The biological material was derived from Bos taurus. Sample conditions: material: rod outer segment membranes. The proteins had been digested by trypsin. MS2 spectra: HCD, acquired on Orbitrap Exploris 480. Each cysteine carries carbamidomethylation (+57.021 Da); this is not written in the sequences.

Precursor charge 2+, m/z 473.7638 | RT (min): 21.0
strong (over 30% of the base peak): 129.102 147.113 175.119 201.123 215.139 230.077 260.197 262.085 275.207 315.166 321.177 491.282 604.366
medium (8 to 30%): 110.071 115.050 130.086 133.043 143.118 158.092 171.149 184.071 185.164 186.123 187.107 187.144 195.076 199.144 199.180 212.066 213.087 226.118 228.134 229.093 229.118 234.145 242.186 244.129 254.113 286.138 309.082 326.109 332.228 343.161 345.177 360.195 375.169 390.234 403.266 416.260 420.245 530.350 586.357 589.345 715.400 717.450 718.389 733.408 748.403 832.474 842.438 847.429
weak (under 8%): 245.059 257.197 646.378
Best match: GGDIITDKK (99%)
Modifications: none
Molecular formula: C40H71N11O15
Calculated monoisotopic mass: 945.5131 Da
Bond coverage: 7 of 8
Neutral mass: 945.513 Da
Order taken from the database: none
Fragment ions: 147.113 y1; 275.207 y2; 390.234 y3; 491.282 y4; 604.366 y5; 717.450 y6; 832.474 y7; 115.050 b2; 230.077 b3; 343.161 b4; 129.102 y1-H2O; 130.086 y1-NH3; 257.197 y2-H2O; 586.357 y5-H2O; 212.066 b3-H2O; 315.166 a4; 286.138 int(GDI); 345.177 int(TDK)